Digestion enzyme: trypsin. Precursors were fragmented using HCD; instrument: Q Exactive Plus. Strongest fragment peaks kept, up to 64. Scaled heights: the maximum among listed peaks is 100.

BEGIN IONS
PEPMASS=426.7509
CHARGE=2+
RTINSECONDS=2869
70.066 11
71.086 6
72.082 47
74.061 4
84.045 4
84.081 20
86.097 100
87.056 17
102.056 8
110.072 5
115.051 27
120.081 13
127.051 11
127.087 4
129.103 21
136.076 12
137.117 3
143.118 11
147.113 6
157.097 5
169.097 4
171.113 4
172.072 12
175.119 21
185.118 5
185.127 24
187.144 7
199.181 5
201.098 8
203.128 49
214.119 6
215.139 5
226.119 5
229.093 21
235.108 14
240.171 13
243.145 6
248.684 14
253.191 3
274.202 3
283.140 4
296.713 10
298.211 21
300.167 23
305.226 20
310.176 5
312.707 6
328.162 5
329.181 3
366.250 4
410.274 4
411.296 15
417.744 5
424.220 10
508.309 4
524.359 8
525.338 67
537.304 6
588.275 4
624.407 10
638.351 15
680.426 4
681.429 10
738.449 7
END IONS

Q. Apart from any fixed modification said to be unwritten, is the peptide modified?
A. Yes, it carries a heavy SILAC label on R9.

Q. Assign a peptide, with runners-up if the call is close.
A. GGGGVNLLR[+10.0083] (prob. 99%)

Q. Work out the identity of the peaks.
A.
- immonium V, 72.082
- immonium L/I, 86.097
- a2, 87.056
- b2, 115.051
- int GV-CO, 129.103
- int GV, 157.097
- b3, 172.072
- y1, 185.127
- a4, 201.098
- int VN, 214.119
- b4, 229.093
- y2, 298.211
- a5, 300.167
- y5(2+), 312.707
- b5, 328.162
- y3, 411.296
- parent-H2O(2+), 417.744
- y4-NH3, 508.309
- y4, 525.338
- y5, 624.407
- y6, 681.429
- y7, 738.449